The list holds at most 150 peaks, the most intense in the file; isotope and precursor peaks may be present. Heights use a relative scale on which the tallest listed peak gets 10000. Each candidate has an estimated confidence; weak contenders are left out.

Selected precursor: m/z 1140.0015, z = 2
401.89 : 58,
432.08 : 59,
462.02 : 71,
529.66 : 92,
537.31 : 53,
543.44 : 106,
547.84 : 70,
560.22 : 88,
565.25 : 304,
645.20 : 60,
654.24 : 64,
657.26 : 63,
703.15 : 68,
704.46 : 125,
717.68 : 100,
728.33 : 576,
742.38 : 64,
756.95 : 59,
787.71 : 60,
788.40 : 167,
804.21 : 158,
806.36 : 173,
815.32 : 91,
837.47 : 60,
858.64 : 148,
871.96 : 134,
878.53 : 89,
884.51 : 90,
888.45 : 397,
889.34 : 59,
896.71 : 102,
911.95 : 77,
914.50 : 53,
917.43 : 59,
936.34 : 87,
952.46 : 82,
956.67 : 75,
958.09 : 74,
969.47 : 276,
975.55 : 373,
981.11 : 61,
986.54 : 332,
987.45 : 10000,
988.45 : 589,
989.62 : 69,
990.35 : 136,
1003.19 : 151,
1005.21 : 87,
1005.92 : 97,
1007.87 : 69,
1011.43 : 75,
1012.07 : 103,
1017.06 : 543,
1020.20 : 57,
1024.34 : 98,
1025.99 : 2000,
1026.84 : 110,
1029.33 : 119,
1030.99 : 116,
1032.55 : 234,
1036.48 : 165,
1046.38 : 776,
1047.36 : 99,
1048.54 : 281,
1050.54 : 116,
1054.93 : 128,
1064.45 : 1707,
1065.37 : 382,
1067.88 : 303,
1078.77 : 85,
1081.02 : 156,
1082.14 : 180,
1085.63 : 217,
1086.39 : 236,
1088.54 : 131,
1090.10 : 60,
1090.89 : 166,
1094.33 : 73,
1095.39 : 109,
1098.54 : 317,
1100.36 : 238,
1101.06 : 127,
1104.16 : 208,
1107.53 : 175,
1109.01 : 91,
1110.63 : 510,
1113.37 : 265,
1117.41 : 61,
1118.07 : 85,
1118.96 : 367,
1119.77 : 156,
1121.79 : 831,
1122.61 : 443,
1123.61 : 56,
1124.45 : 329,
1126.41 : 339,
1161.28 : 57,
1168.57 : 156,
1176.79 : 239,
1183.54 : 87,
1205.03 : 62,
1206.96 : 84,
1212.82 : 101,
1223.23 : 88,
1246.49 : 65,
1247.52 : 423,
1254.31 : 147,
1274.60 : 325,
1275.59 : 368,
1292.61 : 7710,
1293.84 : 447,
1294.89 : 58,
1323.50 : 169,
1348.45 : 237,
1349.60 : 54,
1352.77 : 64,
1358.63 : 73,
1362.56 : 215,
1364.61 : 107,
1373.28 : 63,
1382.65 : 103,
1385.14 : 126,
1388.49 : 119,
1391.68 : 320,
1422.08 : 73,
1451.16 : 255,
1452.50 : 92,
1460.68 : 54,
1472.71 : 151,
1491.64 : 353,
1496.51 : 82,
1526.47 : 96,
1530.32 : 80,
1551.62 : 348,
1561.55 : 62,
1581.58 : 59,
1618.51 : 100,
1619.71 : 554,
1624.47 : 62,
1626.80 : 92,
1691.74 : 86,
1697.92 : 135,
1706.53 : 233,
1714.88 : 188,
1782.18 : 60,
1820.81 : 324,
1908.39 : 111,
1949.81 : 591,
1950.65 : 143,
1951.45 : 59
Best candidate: [+229.1629]-N[+0.9840]GYYC[+57.0215]VPYDEQSNETPL
Posterior probability: 0.95
Modified residues: a TMT 6/10/11-plex tag on the N-terminus, deamidation on N1 and carbamidomethylation on C5; Calculated monoisotopic mass: 2277.9939 Da; Precursor error: -2.4 ppm; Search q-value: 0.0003; From protein: Solute carrier organic anion transporter family member 1B2 (Slco1b2, Q9QZX8); Position in protein: 671-687; Protein's organism: Rattus norvegicus; Neutral mass: 2277.988 Da
Peak identities: y9 1032.55, y11 1292.61, y12 1391.68, y13 1551.62, b3 565.25, b4 728.33, b5 888.45, b6 987.45, b8 1247.52, b9 1362.56, b10 1491.64, b11 1619.71, b13 1820.81, b14 1949.81, b15++ 1025.99, y11-H2O 1274.60, y11-NH3 1275.59, b6-H2O 969.47, b5 iso1 889.34, b6 iso1 988.45, b14 iso1 1950.65

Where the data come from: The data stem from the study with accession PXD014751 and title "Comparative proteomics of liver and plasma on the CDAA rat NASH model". The origin of the sample is Rattus norvegicus. Sample details: strain: Han Wistar (RjHan:WI); time: 12 weeks on diet; diet: CDAA and CSAA animals mixed in one TMT plex. The digest was prepared with trypsin. Spectra from Orbitrap Fusion Lumos, fragmentation method CID. Fragment masses are of low resolution, good to about 0.5 m/z.